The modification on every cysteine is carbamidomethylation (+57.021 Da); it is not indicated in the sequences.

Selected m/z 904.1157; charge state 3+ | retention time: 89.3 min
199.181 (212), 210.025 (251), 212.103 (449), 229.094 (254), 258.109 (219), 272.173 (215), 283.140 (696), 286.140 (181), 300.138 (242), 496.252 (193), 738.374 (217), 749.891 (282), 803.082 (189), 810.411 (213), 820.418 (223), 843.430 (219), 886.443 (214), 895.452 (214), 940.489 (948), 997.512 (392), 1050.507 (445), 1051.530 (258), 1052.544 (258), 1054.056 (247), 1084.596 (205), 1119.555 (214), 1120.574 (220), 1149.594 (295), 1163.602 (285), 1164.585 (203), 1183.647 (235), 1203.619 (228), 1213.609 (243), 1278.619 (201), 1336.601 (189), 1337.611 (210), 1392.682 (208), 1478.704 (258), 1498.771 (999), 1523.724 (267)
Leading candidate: SDTPAMLNPANVPTHLMVLCCVLR with an M+1 precursor 0.90
PTMs: only the fixed ones
Molecular formula: C115H193N33O34S4
Share of listed intensity explained: 39%
Cleavages seen: 7 of 23
Precursor neutral mass: 2709.325 Da (M+1 peak)
Residues whose order the peaks leave open: S1-T3, P4-M6, P9-V12, P13-H15, L16-V18, L19-R24
Peak annotations: 283.140 -> int(NPA) | 300.138 -> int(PAM) | 749.891 -> y12++ | 820.418 -> y6 | 940.489 -> y16++ | 997.512 -> y17++ | 1054.056 -> y18++ | 1163.602 -> y9 | 1203.619 -> y21++ | 1498.771 -> y12

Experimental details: organism=Homo sapiens. Conditions of this sample: material: lung tissue; clinical group: lung adenocarcinoma tumor; method: nanoLC-MS/MS, Q Exactive Plus, data-dependent, label-free. Digestion protease: trypsin. MS2 fragmentation method: HCD.